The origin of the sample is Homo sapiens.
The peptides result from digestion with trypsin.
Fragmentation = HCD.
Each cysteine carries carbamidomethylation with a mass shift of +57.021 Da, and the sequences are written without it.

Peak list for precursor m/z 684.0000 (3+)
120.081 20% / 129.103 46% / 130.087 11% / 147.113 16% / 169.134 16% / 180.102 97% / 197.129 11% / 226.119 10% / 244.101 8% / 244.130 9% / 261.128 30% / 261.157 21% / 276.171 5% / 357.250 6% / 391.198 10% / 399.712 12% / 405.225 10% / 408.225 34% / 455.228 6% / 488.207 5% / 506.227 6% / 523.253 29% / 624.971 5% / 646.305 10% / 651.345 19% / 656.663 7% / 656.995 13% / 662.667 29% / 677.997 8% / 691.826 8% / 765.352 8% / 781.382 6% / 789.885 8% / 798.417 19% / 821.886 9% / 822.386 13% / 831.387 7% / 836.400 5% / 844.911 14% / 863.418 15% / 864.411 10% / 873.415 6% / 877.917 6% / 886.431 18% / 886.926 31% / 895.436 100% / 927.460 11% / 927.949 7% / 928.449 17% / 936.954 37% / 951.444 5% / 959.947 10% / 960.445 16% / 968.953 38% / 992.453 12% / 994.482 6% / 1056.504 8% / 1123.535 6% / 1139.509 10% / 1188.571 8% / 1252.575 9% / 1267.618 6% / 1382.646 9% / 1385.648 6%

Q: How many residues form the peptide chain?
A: Its length is 16 residues.

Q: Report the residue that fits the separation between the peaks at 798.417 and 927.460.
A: The gap comes to 129.043. The residue that fits is glutamate (E), residue mass 129.043.

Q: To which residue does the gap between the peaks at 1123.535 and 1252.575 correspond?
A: A difference of 129.040 is observed; it matches glutamate (E), residue mass 129.043.

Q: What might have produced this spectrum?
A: IM(ox)TFRPTMEEFKDFNK [very strong]

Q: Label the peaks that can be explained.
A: 147.113 y1 +K; 261.157 y2 +N; 408.225 y3 +F; 523.253 y4 +D; 651.345 y5 +K; 798.417 y6 +F; 399.712 y6^2; 927.460 y7 +E; 1056.504 y8 +E; 1385.648 y11 +PTM; 844.911 y13^2 +FR; 968.953 y15^2 +M(ox)T; 646.305 y15^3; 261.128 b2 +IM(ox); 994.482 b8; 1123.535 b9 +E; 1252.575 b10 +E; 821.886 b13^2 +FKD; 129.103 y1-H2O; 130.087 y1-NH3; 244.130 y2-NH3; 391.198 y3-NH3; 506.227 y4-NH3; 455.228 y7-H2O^2; 836.400 y13-NH3^2; 886.431 y14-H2O^2; 886.926 y14-NH3^2; 936.954 y15-CH4SO^2; 959.947 y15-H2O^2; 960.445 y15-NH3^2; 197.129 b2-CH4SO; 1188.571 b10-CH4SO; 662.667 precursor-CH4SO^3; 677.997 precursor-H2O^3; 276.171 internal FK; 405.225 internal TFR; 120.081 Imm-F; 822.386 b13^2 13C